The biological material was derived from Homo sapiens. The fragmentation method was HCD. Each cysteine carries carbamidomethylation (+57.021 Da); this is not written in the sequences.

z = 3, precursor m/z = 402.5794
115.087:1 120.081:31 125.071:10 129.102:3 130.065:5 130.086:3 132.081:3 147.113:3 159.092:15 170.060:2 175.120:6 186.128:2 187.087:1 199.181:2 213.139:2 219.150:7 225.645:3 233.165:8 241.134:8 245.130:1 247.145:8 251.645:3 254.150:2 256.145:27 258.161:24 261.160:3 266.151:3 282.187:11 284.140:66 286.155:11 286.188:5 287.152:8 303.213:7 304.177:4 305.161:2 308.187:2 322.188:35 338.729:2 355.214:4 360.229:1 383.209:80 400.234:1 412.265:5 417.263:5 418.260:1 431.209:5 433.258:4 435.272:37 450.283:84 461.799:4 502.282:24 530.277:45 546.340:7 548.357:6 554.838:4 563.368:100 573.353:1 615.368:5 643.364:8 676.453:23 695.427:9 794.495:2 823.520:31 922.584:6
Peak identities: y1 147.113, y2 303.213, y3 450.283, y3^2+ 225.645, y4 563.368, y4^2+ 282.187, y5 676.453, y5^2+ 338.729, y6 823.520, y6^2+ 412.265, y7 922.584, y7^2+ 461.799, y8^2+ 554.838, b2 284.140, b3 383.209, b4 530.277, b5 643.364, y1-H2O 129.102, y1-NH3 130.086, y2-NH3 286.188, y3-NH3 433.258, y4-NH3 546.340, a2 256.145, a3 355.214, a4 502.282, a5 615.368, internal VF-CO 219.150, internal FI-CO 233.165, internal VF 247.145, internal WV-CO 258.161, internal FI 261.160, internal WV 286.155, internal FR 304.177, internal VFI 360.229, internal LFR 417.263, imm(F) 120.081, imm(W) 159.092
Top hit: PWVFILFRK
Chance of being right: 0.99
Lower-ranked matches: none
Precursor error: +3.5 ppm | Explained intensity: 81% | Source protein: Prostacyclin receptor (PTGIR, P43119) | Position in protein: 289-297 | Taxon: Homo sapiens | Measured neutral mass: 1204.716 Da